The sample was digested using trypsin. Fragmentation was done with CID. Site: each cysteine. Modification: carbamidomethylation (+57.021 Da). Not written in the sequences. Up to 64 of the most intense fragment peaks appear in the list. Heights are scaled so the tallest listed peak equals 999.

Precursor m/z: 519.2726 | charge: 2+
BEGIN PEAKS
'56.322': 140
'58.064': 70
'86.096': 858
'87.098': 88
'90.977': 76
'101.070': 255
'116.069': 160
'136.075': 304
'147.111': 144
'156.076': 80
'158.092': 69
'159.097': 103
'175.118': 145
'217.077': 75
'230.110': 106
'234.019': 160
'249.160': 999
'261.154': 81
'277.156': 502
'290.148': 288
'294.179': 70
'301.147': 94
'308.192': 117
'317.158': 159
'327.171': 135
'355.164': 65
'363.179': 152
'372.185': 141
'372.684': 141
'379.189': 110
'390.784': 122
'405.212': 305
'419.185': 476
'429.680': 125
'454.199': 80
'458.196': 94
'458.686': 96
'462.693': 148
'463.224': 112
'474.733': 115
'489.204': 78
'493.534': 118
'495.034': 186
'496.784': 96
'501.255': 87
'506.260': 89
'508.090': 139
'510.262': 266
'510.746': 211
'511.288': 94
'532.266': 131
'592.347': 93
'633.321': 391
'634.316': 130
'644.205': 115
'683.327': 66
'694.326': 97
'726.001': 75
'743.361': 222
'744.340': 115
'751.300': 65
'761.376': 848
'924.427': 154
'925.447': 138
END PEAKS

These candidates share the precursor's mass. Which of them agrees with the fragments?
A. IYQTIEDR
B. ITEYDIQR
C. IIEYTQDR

Answer: A

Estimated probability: 0.90
Fragment ions: Imm-L/I (86.10) | Imm-L/I isotope (87.10) | Imm-Q (101.07) | Imm-Y (136.08) | y1-NH3+ (158.09) | y1+ (175.12) | int. QT (230.11) | a2+ (249.16) | b2+ (277.16) | y2+ (290.15) | y5++ (317.16) | y6-H2O++ (372.19) | y6-NH3++ (372.68) | b3+ (405.21) | y3+ (419.19) | b4+ (506.26) | precursor-H2O++ (510.26) | precursor-NH3++ (510.75) | y4+ (532.27) | y5+ (633.32) | y6-H2O+ (743.36) | y6-NH3+ (744.34) | y6+ (761.38) | y7+ (924.43)